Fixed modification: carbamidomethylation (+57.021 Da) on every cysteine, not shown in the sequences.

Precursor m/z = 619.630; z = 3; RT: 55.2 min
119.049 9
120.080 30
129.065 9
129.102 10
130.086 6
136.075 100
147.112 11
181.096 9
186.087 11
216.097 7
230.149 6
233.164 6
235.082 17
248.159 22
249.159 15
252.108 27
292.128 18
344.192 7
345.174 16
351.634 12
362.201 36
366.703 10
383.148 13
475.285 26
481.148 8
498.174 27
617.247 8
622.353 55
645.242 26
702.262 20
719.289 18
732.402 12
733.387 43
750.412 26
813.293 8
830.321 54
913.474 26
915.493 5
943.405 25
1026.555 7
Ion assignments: 147.112 y1 | 248.159 y2 | 362.201 y3 | 475.285 y4 | 622.353 y5 | 750.412 y6 | 913.474 y7 | 1026.555 y8 | 252.108 b2 | 383.148 b3 | 498.174 b4 | 645.242 b5 | 702.262 b6 | 351.634 b6++ | 830.321 b7 | 943.405 b8 | 129.102 y1-H2O | 130.086 y1-NH3 | 230.149 y2-H2O | 344.192 y3-H2O | 345.174 y3-NH3 | 732.402 y6-H2O | 733.387 y6-NH3 | 366.703 y6-H2O++ | 235.082 b2-NH3 | 481.148 b4-NH3 | 813.293 b7-NH3 | 617.247 a5 | 186.087 internal GQ | 216.097 internal NT | 292.128 internal YQ | 120.080 imm(F) | 136.075 imm(Y)
Putative peptide: NHMDFGQLYQFLNTK selected as M+1 (confidence 90%)
Elemental formula: C84H122N22O24S
Calculated monoisotopic mass: 1854.8723 Da
Explained intensity: 91%
Backbone bonds with an ion: 13 of 14
From protein: RWD domain-containing protein 2B (RWDD2B, P57060)
Protein positions: 290-304
Organism: Homo sapiens
Order taken from the database: N1-H2

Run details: Biological source: Homo sapiens. How were the ions fragmented? By HCD.